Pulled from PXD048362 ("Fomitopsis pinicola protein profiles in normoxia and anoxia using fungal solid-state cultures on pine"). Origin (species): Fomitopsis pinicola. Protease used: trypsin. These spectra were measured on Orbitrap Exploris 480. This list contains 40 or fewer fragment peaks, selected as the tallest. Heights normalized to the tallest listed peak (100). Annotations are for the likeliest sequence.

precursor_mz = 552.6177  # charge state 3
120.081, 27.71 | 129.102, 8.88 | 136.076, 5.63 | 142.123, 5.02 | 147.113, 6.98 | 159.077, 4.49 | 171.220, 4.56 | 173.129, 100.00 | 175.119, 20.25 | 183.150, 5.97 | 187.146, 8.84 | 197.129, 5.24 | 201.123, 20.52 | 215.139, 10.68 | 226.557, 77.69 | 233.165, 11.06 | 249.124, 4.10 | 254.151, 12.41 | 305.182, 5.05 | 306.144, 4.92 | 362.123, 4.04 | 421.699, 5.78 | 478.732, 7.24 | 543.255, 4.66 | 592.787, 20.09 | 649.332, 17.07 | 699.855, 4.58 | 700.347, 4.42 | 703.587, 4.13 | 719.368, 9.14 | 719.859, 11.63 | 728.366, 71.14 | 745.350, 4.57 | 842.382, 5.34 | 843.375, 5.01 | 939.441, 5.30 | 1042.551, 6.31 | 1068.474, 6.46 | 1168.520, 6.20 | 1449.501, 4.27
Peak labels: a2 = 173.129, y12(2+) = 728.366, imm(F) = 120.081, b2 = 201.123, y1 = 175.119, y9(2+) = 592.787, y10(2+) = 649.332, y12-NH3(2+) = 719.859, int TL = 215.139, int TL-CO = 187.146, y7(2+) = 478.732, y8-NH3 = 1068.474, y7-NH3 = 939.441, int TL-H2O = 197.129, y8(2+) = 543.255, y11(2+) = 699.855, int GT = 159.077
Potential peptides:
  SLGTLVEFESRFDR, probability 0.99
Mods: none
Precursor mass error: -0.1 ppm
Explained intensity: 62%
Backbone bonds with an ion: 7 of 13
Residues whose order the peaks leave open: S1-L2, F8-D13